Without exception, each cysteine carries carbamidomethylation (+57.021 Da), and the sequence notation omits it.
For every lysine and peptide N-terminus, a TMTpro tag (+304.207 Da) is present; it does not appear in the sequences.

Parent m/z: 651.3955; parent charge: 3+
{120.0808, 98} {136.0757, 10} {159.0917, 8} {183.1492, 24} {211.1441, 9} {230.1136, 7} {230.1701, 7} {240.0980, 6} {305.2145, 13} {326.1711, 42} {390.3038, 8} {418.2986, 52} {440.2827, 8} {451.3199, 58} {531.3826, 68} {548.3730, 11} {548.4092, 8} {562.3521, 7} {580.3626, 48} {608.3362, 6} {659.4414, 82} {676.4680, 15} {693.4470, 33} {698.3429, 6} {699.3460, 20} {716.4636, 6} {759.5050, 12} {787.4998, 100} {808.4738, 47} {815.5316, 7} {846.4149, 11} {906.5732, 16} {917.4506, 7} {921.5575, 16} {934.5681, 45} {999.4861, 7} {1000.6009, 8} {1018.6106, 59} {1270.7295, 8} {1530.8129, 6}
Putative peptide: LLQQFPLDLEK
Confidence: 0.99
Formula: C79[13C]14H152N16[15N]4O24
Calculated monoisotopic mass: 1951.1639 Da
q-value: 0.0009
Source protein: Dystrophin (Dmd, P11530)
Organism: Rattus norvegicus
Marked peaks: immonium F at 120.0808; int PL-CO at 183.1492; int PL at 211.1441; intact tag at 305.2145; int PLD at 326.1711; a1 at 390.3038; b1 at 418.2986; y1 at 451.3199; b2 at 531.3826; y2-H2O at 562.3521; y2 at 580.3626; b3 at 659.4414; y3 at 693.4470; a4 at 759.5050; b4 at 787.4998; y4 at 808.4738; a5 at 906.5732; y5 at 921.5575; b5 at 934.5681; y6-H2O at 1000.6009; y6 at 1018.6106

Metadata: The sample derives from Rattus norvegicus. Conditions of this sample: material: hippocampus; time: aged (70 weeks old at start); tmt mix: ethanol gavage and water gavage rats; fraction: 13. The digest was prepared with trypsin. The peptides were measured on Q Exactive HF.